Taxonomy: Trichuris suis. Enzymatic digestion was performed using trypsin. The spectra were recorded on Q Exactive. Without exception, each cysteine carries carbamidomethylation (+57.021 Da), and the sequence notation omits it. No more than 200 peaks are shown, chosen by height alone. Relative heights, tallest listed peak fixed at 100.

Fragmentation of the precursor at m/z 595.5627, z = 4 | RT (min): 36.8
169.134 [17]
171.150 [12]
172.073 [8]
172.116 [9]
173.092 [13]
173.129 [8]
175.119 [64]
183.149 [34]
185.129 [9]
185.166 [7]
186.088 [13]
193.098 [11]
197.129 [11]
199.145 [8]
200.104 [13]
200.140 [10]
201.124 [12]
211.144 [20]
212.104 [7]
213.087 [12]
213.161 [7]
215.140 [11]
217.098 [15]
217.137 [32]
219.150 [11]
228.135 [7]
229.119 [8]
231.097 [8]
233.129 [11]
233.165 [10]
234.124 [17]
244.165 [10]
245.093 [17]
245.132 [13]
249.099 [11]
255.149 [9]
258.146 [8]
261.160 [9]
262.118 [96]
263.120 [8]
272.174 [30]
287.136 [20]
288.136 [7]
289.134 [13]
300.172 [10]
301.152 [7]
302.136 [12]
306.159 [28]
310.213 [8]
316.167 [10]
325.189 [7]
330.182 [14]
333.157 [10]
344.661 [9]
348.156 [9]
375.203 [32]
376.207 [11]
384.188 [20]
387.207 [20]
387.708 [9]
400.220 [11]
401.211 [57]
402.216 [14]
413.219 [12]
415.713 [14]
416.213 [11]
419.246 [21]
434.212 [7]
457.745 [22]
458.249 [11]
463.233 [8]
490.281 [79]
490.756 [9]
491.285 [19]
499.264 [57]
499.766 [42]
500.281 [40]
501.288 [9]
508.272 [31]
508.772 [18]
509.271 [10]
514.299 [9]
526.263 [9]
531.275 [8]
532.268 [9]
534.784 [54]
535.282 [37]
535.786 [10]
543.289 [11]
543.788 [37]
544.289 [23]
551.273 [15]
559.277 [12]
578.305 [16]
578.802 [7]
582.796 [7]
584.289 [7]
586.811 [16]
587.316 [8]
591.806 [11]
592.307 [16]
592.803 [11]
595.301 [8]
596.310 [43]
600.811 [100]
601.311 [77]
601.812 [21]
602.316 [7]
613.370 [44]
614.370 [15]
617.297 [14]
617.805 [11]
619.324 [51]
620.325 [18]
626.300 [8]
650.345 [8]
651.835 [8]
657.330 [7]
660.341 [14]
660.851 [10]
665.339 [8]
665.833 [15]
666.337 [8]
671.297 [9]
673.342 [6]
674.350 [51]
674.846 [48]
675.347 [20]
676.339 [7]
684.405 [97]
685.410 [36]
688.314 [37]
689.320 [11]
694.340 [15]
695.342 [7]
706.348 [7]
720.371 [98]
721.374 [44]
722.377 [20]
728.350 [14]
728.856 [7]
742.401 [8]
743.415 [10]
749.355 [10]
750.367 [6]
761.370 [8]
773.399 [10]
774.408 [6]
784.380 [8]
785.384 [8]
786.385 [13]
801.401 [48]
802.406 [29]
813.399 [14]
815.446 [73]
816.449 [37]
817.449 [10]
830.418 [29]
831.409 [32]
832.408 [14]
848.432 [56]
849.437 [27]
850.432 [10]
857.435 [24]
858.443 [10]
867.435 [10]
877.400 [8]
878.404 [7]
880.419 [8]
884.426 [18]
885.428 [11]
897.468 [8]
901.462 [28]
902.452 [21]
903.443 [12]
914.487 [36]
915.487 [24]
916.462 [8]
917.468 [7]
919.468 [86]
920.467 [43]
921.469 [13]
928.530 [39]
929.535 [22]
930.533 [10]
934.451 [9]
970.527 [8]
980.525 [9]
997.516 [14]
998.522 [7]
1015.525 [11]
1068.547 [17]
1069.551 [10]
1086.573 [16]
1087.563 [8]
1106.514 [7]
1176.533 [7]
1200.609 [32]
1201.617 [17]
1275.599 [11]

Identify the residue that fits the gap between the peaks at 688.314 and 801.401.
Taking the difference yields 113.087, in agreement with leucine or isoleucine (L/I), residue mass 113.084.

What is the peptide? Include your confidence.
1. NGLHHEILTANFLAQTEALMR, 99%

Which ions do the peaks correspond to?
- b2, 172.073
- TA internal, 173.092
- y1, 175.119
- LA internal, 185.129
- AN internal, 186.088
- LT-H2O internal, 197.129
- AQ internal, 200.104
- TE-H2O internal, 213.087
- LT internal, 215.140
- LM-CO internal, 217.137
- TE internal, 231.097
- FL-CO internal, 233.165
- NF-CO internal, 234.124
- LM internal, 245.132
- FL internal, 261.160
- NF internal, 262.118
- NF internal iso1, 263.120
- TAN internal, 287.136
- TAN internal iso1, 288.136
- y2-NH3, 289.134
- AQT internal, 301.152
- TEA internal, 302.136
- y2, 306.159
- ALM internal, 316.167
- ANF internal, 333.157
- b6^2+, 344.661
- NFL internal, 375.203
- NFL internal iso1, 376.207
- LTAN internal, 400.220
- b7^2+, 401.211
- y7-H2O^2+, 415.713
- y7-H2O^2+ iso1, 416.213
- y3, 419.246
- b8^2+, 457.745
- b8^2+ iso1, 458.249
- y4, 490.281
- y4 iso1, 491.285
- b9-H2O^2+, 499.264
- b9-H2O^2+ iso1, 499.766
- b9^2+, 508.272
- b9^2+ iso1, 508.772
- b9^2+ iso2, 509.271
- b10-H2O^2+, 534.784
- b10-H2O^2+ iso1, 535.282
- b10-H2O^2+ iso2, 535.786
- b10^2+, 543.788
- b10^2+ iso1, 544.289
- b5, 559.277
- b11-H2O^2+, 591.806
- b11-NH3^2+, 592.307
- b11^2+, 600.811
- b11^2+ iso1, 601.311
- b11^2+ iso2, 601.812
- b11^2+ iso3, 602.316
- y5, 619.324
- y5 iso1, 620.325
- b12-H2O^2+, 665.339
- b12-NH3^2+, 665.833
- b12-NH3^2+ iso1, 666.337
- b6-NH3, 671.297
- b12^2+, 674.350
- b12^2+ iso1, 674.846
- b12^2+ iso2, 675.347
- b6, 688.314
- b6 iso1, 689.320
- y6, 720.371
- y6 iso1, 721.374
- y6 iso2, 722.377
- b7-NH3, 784.380
- b7, 801.401
- b7 iso1, 802.406
- y7-H2O, 830.418
- y7-NH3, 831.409
- y7-NH3 iso1, 832.408
- y7, 848.432
- y7 iso1, 849.437
- b8-NH3, 897.468
- y8-H2O, 901.462
- y8-NH3, 902.452
- b8, 914.487
- b8 iso1, 915.487
- y8, 919.468
- y8 iso1, 920.467
- y8 iso2, 921.469
- b9-H2O, 997.516
- b9-H2O iso1, 998.522
- b9, 1015.525
- b10-H2O, 1068.547
- b10-H2O iso1, 1069.551
- b10, 1086.573
- b11, 1200.609
- b11 iso1, 1201.617

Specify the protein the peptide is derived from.
Glucose-6-phosphate isomerase (M513_06373, A0A085M671), residues 568 to 588.